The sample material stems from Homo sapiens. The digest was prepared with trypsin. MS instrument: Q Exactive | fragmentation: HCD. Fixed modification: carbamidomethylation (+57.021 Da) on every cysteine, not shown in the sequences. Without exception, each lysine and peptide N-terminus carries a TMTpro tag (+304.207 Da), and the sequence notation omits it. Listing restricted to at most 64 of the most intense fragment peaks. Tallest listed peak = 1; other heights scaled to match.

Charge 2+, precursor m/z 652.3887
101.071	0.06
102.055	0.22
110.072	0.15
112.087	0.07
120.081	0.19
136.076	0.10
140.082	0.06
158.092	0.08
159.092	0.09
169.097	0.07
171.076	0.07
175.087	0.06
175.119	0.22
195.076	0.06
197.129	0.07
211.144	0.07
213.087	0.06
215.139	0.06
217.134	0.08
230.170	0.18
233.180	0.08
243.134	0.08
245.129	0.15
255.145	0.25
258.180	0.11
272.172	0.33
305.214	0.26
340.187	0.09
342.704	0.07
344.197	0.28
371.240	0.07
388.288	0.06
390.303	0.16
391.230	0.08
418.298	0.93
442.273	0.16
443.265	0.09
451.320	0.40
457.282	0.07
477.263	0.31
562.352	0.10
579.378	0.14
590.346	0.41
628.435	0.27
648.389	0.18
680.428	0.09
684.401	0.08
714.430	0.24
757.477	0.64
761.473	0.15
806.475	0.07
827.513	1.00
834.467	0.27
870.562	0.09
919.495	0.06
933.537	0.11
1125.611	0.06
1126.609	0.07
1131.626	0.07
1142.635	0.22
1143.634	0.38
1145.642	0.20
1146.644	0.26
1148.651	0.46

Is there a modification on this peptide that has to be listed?
No reportable modification.

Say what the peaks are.
112.087 is imm R-NH3, 120.081 is imm F, 158.092 is y1-NH3, 175.119 is y1, 255.145 is y2-NH3, 272.172 is y2, 305.214 is whole tag, 344.197 is internal PFV, 371.240 is y3, 443.265 is internal PFVV, 457.282 is internal LPFV, 477.263 is b2, 562.352 is a3, 590.346 is b3, 714.430 is y6, 806.475 is a5, 827.513 is y7, 834.467 is b5, 933.537 is b6

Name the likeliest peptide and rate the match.
GDLPFVVPR
Confidence in the match: almost certain

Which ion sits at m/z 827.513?
Ion: y7. m/z: 827.513. Corresponds to the last 7 residues (LPFVVPR), charge 1+.

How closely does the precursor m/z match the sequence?
By calculation the m/z is 652.3883, which means an error of +0.6 ppm.

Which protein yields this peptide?
Myosin-9 (MYH9, P35579), residues 1924 to 1932.

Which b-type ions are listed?
b2, b3, b5 and b6.